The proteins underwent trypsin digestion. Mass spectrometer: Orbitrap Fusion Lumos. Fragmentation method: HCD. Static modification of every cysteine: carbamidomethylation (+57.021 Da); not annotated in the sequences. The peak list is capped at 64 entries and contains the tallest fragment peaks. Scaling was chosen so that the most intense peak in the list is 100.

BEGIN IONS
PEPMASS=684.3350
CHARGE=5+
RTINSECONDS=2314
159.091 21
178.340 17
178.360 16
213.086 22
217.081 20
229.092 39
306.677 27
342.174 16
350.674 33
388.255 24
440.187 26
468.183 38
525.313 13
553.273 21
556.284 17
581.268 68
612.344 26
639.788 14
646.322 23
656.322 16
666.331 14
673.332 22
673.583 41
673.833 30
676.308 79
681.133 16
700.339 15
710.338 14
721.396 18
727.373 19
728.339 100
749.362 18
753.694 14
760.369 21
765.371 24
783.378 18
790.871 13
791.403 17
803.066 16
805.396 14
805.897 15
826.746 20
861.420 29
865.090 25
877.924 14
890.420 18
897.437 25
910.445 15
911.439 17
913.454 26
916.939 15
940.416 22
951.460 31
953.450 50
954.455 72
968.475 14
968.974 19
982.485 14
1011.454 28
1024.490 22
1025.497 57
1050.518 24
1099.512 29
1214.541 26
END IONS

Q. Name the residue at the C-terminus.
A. The residue is lysine (K).

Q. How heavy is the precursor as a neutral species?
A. Mass (neutral) 3416.639 Da, computed as (m/z − 1.00728) × 5.

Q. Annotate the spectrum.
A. 388.255 (y4); 525.313 (y5 +H); 612.344 (y6 +S); 306.677 (y6++); 727.373 (y7 +D); 913.454 (y8 +W); 1099.512 (y10 +GE); 1214.541 (y11 +D); 676.308 (y12++ +H); 783.378 (y14++ +TI); 861.420 (y16++ +GV); 1050.518 (y19++ +HIQ); 765.371 (y21+++ +GH); 803.066 (y22+++ +I); 826.746 (y23+++ +A); 865.090 (y24+++ +D); 897.437 (y25+++ +P); 217.081 (b2 +SE); 468.183 (b4 +NH); 581.268 (b5 +L); 728.339 (b6 +F); 940.416 (b8 +PD); 1011.454 (b9 +A); 1024.490 (y9-H2O); 916.939 (y17-NH3++); 968.475 (b18-H2O++); 968.974 (b18-NH3++); 1025.497 (b19-NH3++); 440.187 (a4); 553.273 (a5); 700.339 (a6); 213.086 (int PD); 159.091 (imm. W)

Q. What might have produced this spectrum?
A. SENHLFPDAIGHHIQGVTIHDGEWDSHGAIK - high